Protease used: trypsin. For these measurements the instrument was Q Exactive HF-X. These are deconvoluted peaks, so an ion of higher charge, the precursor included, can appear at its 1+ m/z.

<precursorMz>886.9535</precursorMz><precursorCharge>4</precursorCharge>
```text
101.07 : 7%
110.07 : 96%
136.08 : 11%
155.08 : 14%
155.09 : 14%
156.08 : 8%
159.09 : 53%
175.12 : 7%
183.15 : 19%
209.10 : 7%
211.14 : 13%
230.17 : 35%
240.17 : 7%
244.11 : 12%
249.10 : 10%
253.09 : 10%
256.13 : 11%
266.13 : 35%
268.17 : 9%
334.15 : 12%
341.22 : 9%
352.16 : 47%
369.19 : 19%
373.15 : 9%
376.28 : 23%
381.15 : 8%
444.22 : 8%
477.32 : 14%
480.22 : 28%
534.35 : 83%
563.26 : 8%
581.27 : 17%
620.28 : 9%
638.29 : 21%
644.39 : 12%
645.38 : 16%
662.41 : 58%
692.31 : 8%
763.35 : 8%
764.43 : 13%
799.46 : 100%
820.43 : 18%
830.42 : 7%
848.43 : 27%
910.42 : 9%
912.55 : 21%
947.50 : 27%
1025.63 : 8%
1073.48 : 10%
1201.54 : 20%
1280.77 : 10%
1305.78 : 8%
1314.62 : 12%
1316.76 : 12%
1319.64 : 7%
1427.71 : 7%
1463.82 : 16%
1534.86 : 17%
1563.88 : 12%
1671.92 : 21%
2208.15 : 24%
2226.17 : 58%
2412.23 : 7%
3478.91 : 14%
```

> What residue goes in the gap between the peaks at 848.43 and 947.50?
The step is 99.07; valine (V) has residue mass 99.07 and matches it.

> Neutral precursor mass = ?
3543.785 Da, i.e. (m/z − 1.00728) × 4.

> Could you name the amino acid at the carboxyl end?
Lysine (K).

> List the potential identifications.
VDHQTGPIVWGEPGTNGQHAFYQLIHQGTK[TMT6plex]
Conf.: secure, 99%
Close rivals: n/a

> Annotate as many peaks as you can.
imm(Q) 101.07 | imm(H) 110.07 | imm(Y) 136.08 | internal-GP 155.08 | imm(W) 159.09 | internal-PI-CO 183.15 | internal-HA 209.10 | internal-PI 211.14 | cleaved tag 230.17 | internal-WG 244.11 | internal-DH 253.09 | internal-TGP 256.13 | internal-HQ 266.13 | internal-GPI 268.17 | b3-H2O 334.15 | b3 352.16 | internal-WGE 373.15 | y1 376.28 | internal-DHQ 381.15 | y2 477.32 | b4 480.22 | y3 534.35 | b5-H2O 563.26 | b5 581.27 | b6-H2O 620.28 | b6 638.29 | y4-H2O 644.39 | y4-NH3 645.38 | y4 662.41 | y5 799.46 | a8 820.43 | b8-H2O 830.42 | b8 848.43 | y6 912.55 | b9 947.50 | y7 1025.63 | y9 1316.76 | b12 1319.64 | y10 1463.82 | y11 1534.86 | y12 1671.92 | y18-H2O 2208.15 | y18 2226.17 | y20 2412.23

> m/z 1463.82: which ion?
The signal at m/z 1463.82 is annotated y10: the last 10 residues (FYQLIHQGTK), charge 1+.

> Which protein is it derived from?
Glucose-6-phosphate isomerase (GPI, P06744), residues 371 to 400.

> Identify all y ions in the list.
y1, y2, y3, y4, y5, y6, y7, y9, y10, y11, y12, y18 and y20.